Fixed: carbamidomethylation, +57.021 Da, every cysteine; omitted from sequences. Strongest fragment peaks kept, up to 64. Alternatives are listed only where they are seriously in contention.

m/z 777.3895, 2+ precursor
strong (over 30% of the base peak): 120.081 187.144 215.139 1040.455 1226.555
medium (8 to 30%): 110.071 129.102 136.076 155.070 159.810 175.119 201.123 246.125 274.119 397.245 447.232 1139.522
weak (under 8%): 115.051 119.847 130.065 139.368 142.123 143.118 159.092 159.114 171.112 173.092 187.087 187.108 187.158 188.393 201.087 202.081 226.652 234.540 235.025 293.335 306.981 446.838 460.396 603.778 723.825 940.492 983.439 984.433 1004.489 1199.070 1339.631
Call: TLLSVGGW(+31.99)NFGSQR - highly likely, 85%
Calculated monoisotopic mass: 1552.7634 Da; Precursor mass error: +0.7 ppm; Explained intensity: 67%; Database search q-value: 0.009; Taxon: Homo sapiens; Measured neutral mass: 1552.764 Da; Order taken from the database: T1-L2, G7-F10, G11-Q13
Peak annotations:
| m/z | ion |
|---|---|
| 115.051 | GG internal |
| 120.081 | imm(F) |
| 159.092 | imm(W) |
| 159.114 | SV-CO internal |
| 175.119 | y1 |
| 187.108 | SV internal |
| 187.144 | a2 |
| 201.123 | LS internal |
| 215.139 | b2 |
| 397.245 | b4-H2O |
| 447.232 | y4 |
| 983.439 | y8 |
| 1040.455 | y9 |
| 1139.522 | y10 |
| 1226.555 | y11 |
| 1339.631 | y12 |

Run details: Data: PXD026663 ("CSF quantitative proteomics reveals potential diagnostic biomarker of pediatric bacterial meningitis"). Source species: Homo sapiens. Label-free proteomics of cerebrospinal fluid from children with bacterial meningitis, viral meningitis and non-infected hospital controls. The aim is to find proteins that distinguish bacterial meningitis from the other groups as diagnostic biomarkers. The sample: material: cerebrospinal fluid. Enzyme: trypsin. Spectrometer: Q Exactive. Fragment peaks have been charge-reduced to 1+ wherever their charge could be determined.